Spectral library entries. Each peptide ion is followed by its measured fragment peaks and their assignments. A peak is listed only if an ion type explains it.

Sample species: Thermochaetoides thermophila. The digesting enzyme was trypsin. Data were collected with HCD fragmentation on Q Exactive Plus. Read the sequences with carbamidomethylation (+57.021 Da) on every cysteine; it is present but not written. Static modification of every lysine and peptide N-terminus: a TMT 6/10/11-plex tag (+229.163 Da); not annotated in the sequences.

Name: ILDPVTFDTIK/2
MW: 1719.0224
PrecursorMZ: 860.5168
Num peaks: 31
120.080 2 F immonium
230.170 31 whole tag
298.176 2 int PVT
315.258 14 a1
343.253 24 b1
376.275 22 y1
428.343 1 a2
456.337 14 b2
489.359 6 y2
560.269 2 int PVTFD
571.364 100 b3
590.406 26 y3
668.415 3 b4
705.432 8 y4
739.489 3 a5
767.485 7 b5
850.524 1 b6-H2O
851.512 4 precursor-H2O(2+)
852.501 9 y5
868.535 3 b6
953.549 13 y6
1015.597 2 b7
1052.619 3 y7
1130.627 12 b8
1149.669 71 y8
1213.665 1 b9-H2O
1231.677 3 b9
1247.680 1 y9-NH3
1264.696 10 y9
1344.761 3 b10
1377.779 12 y10
Assignment confidence: confident

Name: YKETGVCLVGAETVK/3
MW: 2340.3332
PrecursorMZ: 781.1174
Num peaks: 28
133.043 4 C(cam) immonium
230.169 33 whole tag
376.275 40 y1
440.269 5 b3(2+)
475.343 18 y2
490.793 5 b4(2+)
519.305 9 b5(2+)
568.838 21 b6(2+)
576.390 31 y3
648.853 100 b7(2+)
754.930 57 b9(2+)
775.113 5 precursor-H2O(3+)
775.449 10 precursor-NH3(3+)
776.470 20 y5
783.439 33 b10(2+)
818.958 21 b11(2+)
833.492 100 y6
883.479 16 b12(2+)
924.996 4 b13-H2O(2+)
932.561 30 y7
934.007 7 b13(2+)
1037.595 4 b5
1045.644 10 y8
1108.670 5 a6
1136.665 8 b6
1205.675 8 y9
1296.698 6 b7
1409.787 6 b8
Assignment confidence: confident

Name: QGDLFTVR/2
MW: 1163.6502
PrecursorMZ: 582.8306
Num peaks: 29
112.087 4 R-NH3 immonium
120.081 20 F immonium
158.092 11 y1-NH3
173.128 6 int TV-CO
175.119 71 y1
201.123 7 int TV
230.170 41 whole tag
257.160 13 y2-NH3
274.187 8 y2
330.233 13 a1
358.207 7 y3-NH3
358.228 18 b1
375.234 5 y3
415.249 4 b2
505.276 3 y4-NH3
522.303 6 y4
530.276 100 b3
573.826 15 precursor-H2O(2+)
635.387 88 y5
643.360 53 b4
750.413 4 y6
762.434 9 a5
789.425 3 y7-H2O
790.429 45 b5
807.435 29 y7
863.481 6 a6
873.466 22 b6-H2O
891.476 37 b6
972.534 6 b7-H2O
Assignment confidence: confident